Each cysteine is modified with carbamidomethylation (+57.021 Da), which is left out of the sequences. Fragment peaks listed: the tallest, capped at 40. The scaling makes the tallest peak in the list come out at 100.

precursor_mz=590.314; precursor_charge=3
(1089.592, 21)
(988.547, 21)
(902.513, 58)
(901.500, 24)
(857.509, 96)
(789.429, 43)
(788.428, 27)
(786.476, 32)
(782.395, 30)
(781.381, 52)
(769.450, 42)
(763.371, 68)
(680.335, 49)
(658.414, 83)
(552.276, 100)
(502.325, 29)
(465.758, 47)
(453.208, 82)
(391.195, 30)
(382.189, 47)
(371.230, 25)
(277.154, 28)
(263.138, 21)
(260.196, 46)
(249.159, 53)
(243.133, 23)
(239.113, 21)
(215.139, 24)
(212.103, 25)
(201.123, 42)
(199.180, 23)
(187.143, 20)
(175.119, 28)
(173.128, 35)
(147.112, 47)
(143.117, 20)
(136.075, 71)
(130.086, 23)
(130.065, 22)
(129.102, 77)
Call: HTDVVQTMAQGVLELK
Certainty: near certain
Lower-ranked matches: none
PTMs: none | Molecular formula: C76H129N21O25S | Calculated monoisotopic mass: 1767.9189 Da | Explained intensity: 63% | Protein's organism: Nasonia vitripennis | Neutral mass: 1767.920 Da
Interpreted peaks:
- y1-H2O, 129.10
- y1-NH3, 130.09
- y1, 147.11
- internal LE-CO, 215.14
- b2, 239.11
- internal LE, 243.13
- y2, 260.20
- y3-H2O, 371.23
- b7-H2O^2, 382.19
- b7^2, 391.20
- b4, 453.21
- y4, 502.33
- b5, 552.28
- y6, 658.41
- b6, 680.34
- b7-H2O, 763.37
- y7-NH3, 769.45
- b7, 781.38
- y7, 786.48
- y8, 857.51
- y9, 988.55
- y10, 1089.59

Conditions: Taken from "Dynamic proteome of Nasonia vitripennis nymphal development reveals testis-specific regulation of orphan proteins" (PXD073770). Sample origin: Nasonia vitripennis. Proteomic profiling of heads, legs and testes of Nasonia vitripennis males across four successive pupal stages (white, red-eyed white, bicolor, black nymph), with a focus on testis differentiation. Each tissue and stage was sampled as three independent pools of 64 wasps. Digestion protease: trypsin. Instrument | Q Exactive HF.